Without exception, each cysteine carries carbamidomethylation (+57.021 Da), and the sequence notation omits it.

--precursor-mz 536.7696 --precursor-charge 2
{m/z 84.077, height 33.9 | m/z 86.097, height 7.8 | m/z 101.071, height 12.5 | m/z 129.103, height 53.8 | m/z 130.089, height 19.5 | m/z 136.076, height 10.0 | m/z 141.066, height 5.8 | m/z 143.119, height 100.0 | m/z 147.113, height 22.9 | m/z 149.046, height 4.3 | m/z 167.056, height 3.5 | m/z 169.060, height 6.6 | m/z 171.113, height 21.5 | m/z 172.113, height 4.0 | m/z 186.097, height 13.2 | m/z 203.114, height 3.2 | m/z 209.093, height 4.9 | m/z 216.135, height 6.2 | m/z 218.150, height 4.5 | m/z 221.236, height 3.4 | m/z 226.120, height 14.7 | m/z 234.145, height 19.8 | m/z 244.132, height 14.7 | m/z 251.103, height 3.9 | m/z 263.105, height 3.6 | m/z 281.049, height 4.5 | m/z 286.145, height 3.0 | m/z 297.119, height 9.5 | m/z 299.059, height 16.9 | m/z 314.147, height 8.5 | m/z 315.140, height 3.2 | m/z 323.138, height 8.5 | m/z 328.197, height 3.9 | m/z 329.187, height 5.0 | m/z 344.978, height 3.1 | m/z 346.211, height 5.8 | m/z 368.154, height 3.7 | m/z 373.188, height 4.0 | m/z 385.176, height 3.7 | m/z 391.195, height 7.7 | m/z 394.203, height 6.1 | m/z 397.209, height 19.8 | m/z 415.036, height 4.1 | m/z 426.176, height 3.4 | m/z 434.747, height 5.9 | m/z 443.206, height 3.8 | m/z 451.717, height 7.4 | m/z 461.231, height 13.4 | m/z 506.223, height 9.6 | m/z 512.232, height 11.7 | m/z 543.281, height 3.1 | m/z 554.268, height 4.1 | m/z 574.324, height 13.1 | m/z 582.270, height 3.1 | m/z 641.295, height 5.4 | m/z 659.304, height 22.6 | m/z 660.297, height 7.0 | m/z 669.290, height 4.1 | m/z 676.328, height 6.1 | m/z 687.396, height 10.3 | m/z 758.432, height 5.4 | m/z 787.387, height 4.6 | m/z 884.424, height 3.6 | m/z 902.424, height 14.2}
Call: AVDKFDYSK
Estimated probability: 0.99
Modified residues: none
Precursor mass error: +0.9 ppm
Backbone bonds with an ion: 7 of 8
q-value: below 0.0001
Order taken from the database: A1-V2
Ions assigned:
147.113: y1
234.145: y2
397.209: y3
512.232: y4
659.304: y5
394.203: y6^2+
902.424: y7
451.717: y7^2+
171.113: b2
676.328: b6
129.103: y1-H2O
216.135: y2-H2O
641.295: y5-H2O
884.424: y7-H2O
443.206: y7-NH3^2+
143.119: a2
251.103: internal-YS
263.105: internal-FD
391.195: internal-DKF
506.223: internal-DKFD
136.076: imm. Y

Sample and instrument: Organisms in this study: Streptococcus pneumoniae TIGR4 and Streptococcus pneumoniae D39. Conditions of this sample: strain: D39; genotype: wild type; material: cell lysate; extract: size-exclusion fractions 4-5, >10 kDa, SDS-PAGE band. The digestion used trypsin. The mass spectrometer was Q Exactive HF.